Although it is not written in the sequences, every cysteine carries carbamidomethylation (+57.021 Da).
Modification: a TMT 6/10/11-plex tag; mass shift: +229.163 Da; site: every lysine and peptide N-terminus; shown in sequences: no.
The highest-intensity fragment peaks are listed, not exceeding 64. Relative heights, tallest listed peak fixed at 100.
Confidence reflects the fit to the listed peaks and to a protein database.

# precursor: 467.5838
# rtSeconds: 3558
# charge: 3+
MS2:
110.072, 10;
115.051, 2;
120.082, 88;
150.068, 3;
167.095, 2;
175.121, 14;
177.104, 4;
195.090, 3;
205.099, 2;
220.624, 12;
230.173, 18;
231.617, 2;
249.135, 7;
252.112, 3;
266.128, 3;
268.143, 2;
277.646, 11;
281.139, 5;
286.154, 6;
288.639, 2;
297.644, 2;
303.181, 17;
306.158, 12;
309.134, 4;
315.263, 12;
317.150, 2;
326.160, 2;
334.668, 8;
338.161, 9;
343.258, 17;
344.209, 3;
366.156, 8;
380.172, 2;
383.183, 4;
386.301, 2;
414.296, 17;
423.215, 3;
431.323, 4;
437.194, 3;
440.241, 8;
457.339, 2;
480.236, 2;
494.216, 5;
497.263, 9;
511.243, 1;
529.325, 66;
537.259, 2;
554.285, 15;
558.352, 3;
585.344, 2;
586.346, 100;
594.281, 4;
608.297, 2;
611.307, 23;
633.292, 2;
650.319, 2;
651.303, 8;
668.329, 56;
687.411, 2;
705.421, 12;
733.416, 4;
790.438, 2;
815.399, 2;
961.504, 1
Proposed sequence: IADGFGGGGHQR [99%]
Modified residues: only the fixed ones; Elemental formula: C57[13C]4H94N19[15N]O18; Calculated mass: 1399.7160 Da; Precursor mass error: +9.7 ppm; From protein: Phosphoesterase RecJ domain protein (Dhaf_3674, B8FR04); Protein's organism: Desulfitobacterium hafniense; Neutral mass: 1399.730 Da; Residues the ladder does not order: none
Explained peaks: immonium H = 110.072, int(GG) = 115.051, immonium F = 120.082, int(GH-28) = 167.095, y1 = 175.121, int(GF-28) = 177.104, int(GH) = 195.090, int(GF) = 205.099, y3^2 = 220.624, intact tag = 230.173, y4^2 = 249.135, int(GGH) = 252.112, int(HQ) = 266.128, y5^2 = 277.646, y2-17 = 286.154, y6-17^2 = 297.644, y2 = 303.181, y6^2 = 306.158, int(GGGH) = 309.134, a1 = 315.263, y7^2 = 334.668, b1 = 343.258, int(GGHQ) = 380.172, a2 = 386.301, b2 = 414.296, y3-17 = 423.215, y3 = 440.241, y4-17 = 480.236, y4 = 497.263, b3 = 529.325, y5-17 = 537.259, y5 = 554.285, a4 = 558.352, b4 = 586.346, y6-17 = 594.281, y6 = 611.307, y7-17 = 651.303, y7 = 668.329, a5 = 705.421, b5 = 733.416, b6 = 790.438, y8 = 815.399, b9 = 961.504

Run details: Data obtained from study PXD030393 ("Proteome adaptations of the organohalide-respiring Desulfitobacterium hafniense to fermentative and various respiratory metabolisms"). The origin of the sample is Desulfitobacterium hafniense DCB-2. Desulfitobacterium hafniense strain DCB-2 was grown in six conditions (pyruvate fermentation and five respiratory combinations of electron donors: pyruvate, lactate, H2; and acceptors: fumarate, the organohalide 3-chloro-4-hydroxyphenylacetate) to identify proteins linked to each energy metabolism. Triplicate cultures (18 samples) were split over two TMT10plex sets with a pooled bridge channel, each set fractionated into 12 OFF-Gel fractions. Sample details: strain: DCB-2; material: cells; extract: OFF-Gel peptide fraction; fraction: 09. Cleaved with trypsin. Instrument used: Orbitrap Fusion Lumos. Fragmentation used: HCD.